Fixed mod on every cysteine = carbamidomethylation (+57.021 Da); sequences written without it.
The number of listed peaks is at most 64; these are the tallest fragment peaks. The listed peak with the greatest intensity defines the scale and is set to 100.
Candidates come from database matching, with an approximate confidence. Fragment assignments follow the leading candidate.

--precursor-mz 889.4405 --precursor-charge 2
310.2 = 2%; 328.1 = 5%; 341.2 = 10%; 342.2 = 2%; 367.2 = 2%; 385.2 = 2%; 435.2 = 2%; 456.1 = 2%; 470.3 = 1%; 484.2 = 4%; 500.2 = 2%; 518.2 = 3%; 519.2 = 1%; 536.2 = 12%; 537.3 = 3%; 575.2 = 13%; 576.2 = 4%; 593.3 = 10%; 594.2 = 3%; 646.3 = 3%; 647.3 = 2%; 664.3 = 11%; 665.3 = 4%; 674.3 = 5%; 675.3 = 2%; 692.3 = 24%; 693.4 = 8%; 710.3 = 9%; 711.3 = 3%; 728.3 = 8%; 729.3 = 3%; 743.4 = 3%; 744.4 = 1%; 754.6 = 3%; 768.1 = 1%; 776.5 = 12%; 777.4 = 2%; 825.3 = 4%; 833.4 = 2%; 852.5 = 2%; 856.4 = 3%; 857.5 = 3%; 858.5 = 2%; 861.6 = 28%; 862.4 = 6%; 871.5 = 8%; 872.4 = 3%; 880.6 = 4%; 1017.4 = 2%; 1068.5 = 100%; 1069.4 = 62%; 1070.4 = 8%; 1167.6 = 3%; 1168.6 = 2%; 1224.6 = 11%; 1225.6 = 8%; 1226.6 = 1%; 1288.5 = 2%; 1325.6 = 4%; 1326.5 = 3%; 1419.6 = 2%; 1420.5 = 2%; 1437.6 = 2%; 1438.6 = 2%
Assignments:
341.2,y3
743.4,y6
856.4,y7
1068.5,y9
1167.6,y10
1224.6,y11
1325.6,y12
776.5,y14++
710.3,b7
1437.6,b13
575.2,y10-H2O++
536.2,b5-H2O
593.3,b6-H2O
692.3,b7-H2O
1017.4,b10-H2O
1419.6,b13-H2O
880.6,prec-H2O++
537.3,b5-H2O isotope
693.4,b7-H2O isotope
711.3,b7 isotope
744.4,y6 isotope
1069.4,y9 isotope
1225.6,y11 isotope
1326.5,y12 isotope
1438.6,b13 isotope
Peptide: EPPETGVPDLCLEPPK (prob. 99%)
Modifications: only the fixed ones
Theoretical neutral mass: 1776.8604 Da
Order not fixed by the main ion series: E1-P2, P3-E4, P8-D9, C11-E13, P14-K16

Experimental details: Sample conditions: run type: standard; material: synthetic tryptic peptide pool. Fragmentation was carried out by CID, with Orbitrap Fusion ETD as the instrument. Expect fragment mass errors of up to 0.5 m/z. Material: synthetic peptides.